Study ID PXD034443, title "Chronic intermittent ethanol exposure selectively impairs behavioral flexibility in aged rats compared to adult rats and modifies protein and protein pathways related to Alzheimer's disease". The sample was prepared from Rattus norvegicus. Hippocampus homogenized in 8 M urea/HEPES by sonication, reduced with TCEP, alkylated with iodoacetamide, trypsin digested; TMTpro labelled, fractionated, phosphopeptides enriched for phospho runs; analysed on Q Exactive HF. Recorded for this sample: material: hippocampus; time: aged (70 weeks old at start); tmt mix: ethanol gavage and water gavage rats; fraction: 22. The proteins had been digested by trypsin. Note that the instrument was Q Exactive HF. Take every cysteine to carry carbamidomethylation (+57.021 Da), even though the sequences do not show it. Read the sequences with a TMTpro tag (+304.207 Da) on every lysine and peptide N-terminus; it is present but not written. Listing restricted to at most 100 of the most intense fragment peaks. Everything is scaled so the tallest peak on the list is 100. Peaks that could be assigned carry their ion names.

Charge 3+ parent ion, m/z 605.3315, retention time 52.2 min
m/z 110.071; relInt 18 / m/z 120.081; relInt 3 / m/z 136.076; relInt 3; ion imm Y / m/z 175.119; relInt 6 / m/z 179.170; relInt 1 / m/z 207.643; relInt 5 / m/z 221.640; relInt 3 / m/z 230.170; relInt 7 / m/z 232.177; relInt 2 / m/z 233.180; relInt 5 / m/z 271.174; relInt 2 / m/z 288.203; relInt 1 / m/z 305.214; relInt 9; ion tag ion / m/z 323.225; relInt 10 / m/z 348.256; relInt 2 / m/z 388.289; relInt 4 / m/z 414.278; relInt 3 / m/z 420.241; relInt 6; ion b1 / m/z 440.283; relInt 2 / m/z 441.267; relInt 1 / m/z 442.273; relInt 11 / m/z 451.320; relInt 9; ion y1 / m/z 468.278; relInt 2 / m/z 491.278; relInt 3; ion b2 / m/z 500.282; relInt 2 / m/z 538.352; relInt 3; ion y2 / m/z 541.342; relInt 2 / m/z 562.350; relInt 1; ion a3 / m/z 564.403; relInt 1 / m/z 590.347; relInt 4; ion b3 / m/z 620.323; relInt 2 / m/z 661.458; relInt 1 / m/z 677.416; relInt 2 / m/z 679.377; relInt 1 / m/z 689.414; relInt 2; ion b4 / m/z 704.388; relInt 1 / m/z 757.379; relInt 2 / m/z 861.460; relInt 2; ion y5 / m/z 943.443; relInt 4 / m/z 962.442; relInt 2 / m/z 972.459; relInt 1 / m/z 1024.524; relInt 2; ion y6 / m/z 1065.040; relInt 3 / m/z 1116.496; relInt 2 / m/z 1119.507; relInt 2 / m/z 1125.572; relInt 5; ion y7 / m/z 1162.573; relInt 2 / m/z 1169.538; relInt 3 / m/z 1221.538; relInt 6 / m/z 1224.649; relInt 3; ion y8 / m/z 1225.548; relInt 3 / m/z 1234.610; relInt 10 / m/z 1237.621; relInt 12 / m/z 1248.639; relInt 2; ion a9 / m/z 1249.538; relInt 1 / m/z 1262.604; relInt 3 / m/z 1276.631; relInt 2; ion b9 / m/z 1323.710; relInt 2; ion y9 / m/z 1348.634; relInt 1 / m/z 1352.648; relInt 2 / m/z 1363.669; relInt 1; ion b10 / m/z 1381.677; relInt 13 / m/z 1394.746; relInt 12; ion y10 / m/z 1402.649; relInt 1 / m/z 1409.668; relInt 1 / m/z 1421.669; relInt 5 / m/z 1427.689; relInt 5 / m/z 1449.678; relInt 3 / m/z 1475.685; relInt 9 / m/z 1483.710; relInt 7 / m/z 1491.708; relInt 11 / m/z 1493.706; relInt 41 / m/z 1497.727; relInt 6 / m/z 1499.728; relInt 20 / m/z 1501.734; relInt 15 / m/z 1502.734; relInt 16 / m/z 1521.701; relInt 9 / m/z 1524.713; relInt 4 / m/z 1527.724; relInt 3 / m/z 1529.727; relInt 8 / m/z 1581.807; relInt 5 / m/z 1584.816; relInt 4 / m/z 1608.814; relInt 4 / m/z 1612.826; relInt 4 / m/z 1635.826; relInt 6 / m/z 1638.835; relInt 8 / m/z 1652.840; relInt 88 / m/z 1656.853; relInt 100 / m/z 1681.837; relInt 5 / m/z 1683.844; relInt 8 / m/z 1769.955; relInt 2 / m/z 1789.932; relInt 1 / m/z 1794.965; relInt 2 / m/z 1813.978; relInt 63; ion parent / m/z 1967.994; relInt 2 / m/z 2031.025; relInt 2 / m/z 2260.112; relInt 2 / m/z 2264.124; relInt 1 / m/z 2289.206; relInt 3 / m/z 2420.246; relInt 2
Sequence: DAVVTYTAESK + a sodium ion in place of a proton (+21.982 Da) (site open) (tentative, 40%); else something else (tentative, 60%)